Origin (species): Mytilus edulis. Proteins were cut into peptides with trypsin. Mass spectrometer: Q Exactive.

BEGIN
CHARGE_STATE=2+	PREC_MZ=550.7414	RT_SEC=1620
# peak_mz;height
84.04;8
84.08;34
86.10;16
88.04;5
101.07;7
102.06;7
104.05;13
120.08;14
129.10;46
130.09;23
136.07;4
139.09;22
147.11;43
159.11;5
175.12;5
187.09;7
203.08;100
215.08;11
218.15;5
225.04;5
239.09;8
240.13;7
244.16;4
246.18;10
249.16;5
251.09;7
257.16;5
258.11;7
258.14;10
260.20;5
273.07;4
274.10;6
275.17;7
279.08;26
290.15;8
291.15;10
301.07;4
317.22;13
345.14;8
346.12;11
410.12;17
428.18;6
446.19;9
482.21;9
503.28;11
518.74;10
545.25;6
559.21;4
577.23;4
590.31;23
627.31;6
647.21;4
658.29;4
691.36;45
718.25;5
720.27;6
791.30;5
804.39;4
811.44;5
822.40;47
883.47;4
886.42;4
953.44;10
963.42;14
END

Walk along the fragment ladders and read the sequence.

In neutral form, the 2+ precursor at m/z 550.7414 has a mass of 1099.468 Da.

y ions, from the C-terminus, starting at water plus a proton (19.018):
y1 147.11: +128.09 = K
y2 246.18: +99.07 = V
y3 317.22: +71.04 = A
y? 503.28: +186.06 = a gap that may be W, or A + D, or E + G (this step gives no order)
y? 590.31: +87.03 = S
y? 691.36: +101.05 = T
y? 822.40: +131.04 = M
y? 953.44: +131.04 = M
Remainder from the last y ion to MH+: 147.04 = M(+15.99)

b ions read from the N-terminal end; the starting point is a proton (1.007):
b2 279.08: +278.07 = a gap that may be D + Y, or M + M(+15.99) (this step gives no order)
b3 410.12: +131.04 = M

These steps get as far as M(+15.99)MMTS[186.06]AVK, leaving the gaps open.

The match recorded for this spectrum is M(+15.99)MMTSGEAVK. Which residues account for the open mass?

186.06: GE, 186.064 by calculation
Peptide mass: 1099.471 Da (calculated).

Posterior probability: 0.95
Fragment ions: 147.11 y1 | 246.18 y2 | 317.22 y3 | 503.28 y5 | 590.31 y6 | 691.36 y7 | 822.40 y8 | 953.44 y9 | 279.08 b2 | 410.12 b3 | 129.10 y1-H2O | 130.09 y1-NH3 | 804.39 y8-H2O | 215.08 b2-CH4SO | 346.12 b3-CH4SO | 720.27 b7-CH4SO | 791.30 b8-CH4SO | 251.09 a2 | 518.74 prec-CH4SO++ | 258.11 int. GEA | 274.10 int. SGE | 345.14 int. SGEA | 84.04 immonium E-H2O | 84.08 immonium K-NH3 | 102.06 immonium E | 104.05 immonium M